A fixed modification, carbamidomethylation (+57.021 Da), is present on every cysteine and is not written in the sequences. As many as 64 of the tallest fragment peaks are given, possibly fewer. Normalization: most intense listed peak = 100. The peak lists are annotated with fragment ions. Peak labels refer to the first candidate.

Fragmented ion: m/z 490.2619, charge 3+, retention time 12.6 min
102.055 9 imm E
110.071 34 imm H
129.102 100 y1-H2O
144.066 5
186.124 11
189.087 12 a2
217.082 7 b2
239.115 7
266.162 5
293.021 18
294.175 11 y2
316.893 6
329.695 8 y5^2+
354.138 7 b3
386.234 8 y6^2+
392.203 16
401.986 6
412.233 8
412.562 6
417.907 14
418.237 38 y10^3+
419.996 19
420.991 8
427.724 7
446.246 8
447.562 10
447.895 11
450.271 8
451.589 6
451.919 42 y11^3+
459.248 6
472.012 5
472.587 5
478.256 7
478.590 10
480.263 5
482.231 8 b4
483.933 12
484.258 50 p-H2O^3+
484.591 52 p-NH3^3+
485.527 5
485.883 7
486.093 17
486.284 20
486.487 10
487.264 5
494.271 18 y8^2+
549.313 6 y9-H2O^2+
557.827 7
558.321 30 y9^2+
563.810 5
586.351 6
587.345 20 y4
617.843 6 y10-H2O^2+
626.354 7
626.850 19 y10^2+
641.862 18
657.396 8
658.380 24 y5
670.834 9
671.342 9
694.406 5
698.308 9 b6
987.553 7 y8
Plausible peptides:
1) DTHKSEIAHRFK (99%)
Theoretical neutral mass: 1467.7583 Da
Share of listed intensity explained: 59%
Protein match: Albumin (ALB, P02769)
Position in protein: 25-36
Precursor neutral mass: 1467.764 Da
Residues the ladder does not order: S5-E6, H9-R10, F11-K12

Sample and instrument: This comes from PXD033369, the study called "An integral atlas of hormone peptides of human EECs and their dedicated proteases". The sample was sourced from Homo sapiens. Sample conditions: genotype: CPE knockout. The peptides were measured without protease digestion. The instrument in this experiment was Orbitrap Exploris 480.